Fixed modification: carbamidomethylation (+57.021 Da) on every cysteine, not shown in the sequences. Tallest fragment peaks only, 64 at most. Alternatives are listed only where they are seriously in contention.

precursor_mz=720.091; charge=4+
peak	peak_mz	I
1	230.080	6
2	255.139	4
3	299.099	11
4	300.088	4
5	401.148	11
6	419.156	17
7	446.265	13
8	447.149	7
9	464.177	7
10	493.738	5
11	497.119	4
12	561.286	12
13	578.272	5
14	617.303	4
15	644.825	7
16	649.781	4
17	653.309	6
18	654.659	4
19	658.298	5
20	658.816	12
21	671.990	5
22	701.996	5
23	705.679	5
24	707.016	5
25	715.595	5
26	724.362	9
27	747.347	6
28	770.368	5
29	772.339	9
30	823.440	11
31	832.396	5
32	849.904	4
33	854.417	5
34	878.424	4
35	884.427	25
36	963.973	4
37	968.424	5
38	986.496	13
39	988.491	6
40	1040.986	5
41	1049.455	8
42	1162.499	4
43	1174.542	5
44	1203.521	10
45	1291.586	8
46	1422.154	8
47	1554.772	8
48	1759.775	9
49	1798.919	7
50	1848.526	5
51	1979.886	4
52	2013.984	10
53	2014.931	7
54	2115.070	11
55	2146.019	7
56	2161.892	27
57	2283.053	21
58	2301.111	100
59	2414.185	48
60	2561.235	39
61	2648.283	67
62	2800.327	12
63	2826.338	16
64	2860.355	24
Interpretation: DNSFIWTSEKDGFNHIYVYDKNGK
Estimated confidence: 99%
Alternative assignments: -
Modified residues: none
Elemental formula: C131H185N33O41
Intensity explained: 53%
Bonds covered: 12 of 23
Protein match: Dipeptidyl-peptidase-4 (SAMN05444388_101522, A0A1M5GQZ5)
Location: 334-357
Protein's organism: Flavobacterium johnsoniae
Precursor neutral mass: 2876.335 Da
Assignments: 230.080 is b2; 299.099 is b3-18; 300.088 is b3-17; 446.265 is y4; 447.149 is b4-17; 464.177 is b4; 671.990 is y17^3; 705.679 is y18^3; 715.595 is prec-18^4; 724.362 is y6; 823.440 is y7; 854.417 is y21^3; 963.973 is y16^2; 986.496 is y8; 1554.772 is y13; 2013.984 is y17; 2283.053 is y19-18; 2301.111 is y19; 2414.185 is y20; 2561.235 is y21; 2648.283 is y22

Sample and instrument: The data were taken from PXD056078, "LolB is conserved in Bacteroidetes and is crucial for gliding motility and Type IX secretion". The biological source of the sample is Flavobacterium johnsoniae. Digested with trypsin. Measured on timsTOF Pro.